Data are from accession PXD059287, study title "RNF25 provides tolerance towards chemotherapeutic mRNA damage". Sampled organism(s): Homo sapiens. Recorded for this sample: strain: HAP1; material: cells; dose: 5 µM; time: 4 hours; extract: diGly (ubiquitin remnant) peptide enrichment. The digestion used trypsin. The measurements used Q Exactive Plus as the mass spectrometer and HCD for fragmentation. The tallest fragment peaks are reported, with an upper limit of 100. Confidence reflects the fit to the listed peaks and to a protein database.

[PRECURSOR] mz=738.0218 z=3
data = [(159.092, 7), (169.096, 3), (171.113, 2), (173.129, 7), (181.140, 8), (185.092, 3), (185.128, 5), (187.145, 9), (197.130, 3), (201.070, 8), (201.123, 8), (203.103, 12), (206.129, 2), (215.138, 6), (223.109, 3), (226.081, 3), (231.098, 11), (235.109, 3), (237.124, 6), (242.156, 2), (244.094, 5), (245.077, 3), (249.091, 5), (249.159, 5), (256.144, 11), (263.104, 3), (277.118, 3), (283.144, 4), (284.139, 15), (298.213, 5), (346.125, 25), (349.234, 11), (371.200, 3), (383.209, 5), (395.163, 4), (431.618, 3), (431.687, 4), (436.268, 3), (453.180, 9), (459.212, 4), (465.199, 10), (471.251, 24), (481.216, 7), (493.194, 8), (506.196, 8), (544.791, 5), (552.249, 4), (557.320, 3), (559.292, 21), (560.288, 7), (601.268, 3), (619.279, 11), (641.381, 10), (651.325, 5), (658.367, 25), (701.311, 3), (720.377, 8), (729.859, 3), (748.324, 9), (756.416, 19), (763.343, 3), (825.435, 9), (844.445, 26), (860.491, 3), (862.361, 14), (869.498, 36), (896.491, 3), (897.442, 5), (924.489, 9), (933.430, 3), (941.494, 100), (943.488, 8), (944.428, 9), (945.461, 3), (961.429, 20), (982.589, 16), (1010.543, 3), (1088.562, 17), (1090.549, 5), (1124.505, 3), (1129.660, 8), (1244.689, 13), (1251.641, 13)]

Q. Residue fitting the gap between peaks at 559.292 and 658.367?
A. Gap of 99.075 observed, consistent with residue mass 99.068 for valine (V).

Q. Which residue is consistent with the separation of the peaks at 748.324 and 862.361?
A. Observed 114.037, residue mass 114.043, matched to asparagine (N).

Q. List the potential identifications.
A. TM[+15.9949]EQLENVYFPWVSQYR[+6.0201]
ID confidence: confident

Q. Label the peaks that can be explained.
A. y7 = 941.494 | y6 = 844.445 | y5 = 658.367 | y7++ = 471.251 | y4 = 559.292 | b8 = 961.429 | y8 = 1088.562 | int PW = 284.139 | b7 = 862.361 | y9 = 1251.641 | b5 = 619.279 | int PW-CO = 256.144 | b6 = 748.324 | y7-NH3 = 924.489 | b4 = 506.196 | y1 = 181.140 | W immonium = 159.092 | int PWV = 383.209 | b8-CH4SO = 897.442 | b2 = 249.091 | y8++ = 544.791 | int EN = 244.094 | int EN-H2O = 226.081 | b2-CH4SO = 185.092 | b9 = 1124.505 | b5-H2O = 601.268

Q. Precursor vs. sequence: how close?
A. m/z calculated: 738.0207. Resulting error: +1.5 ppm.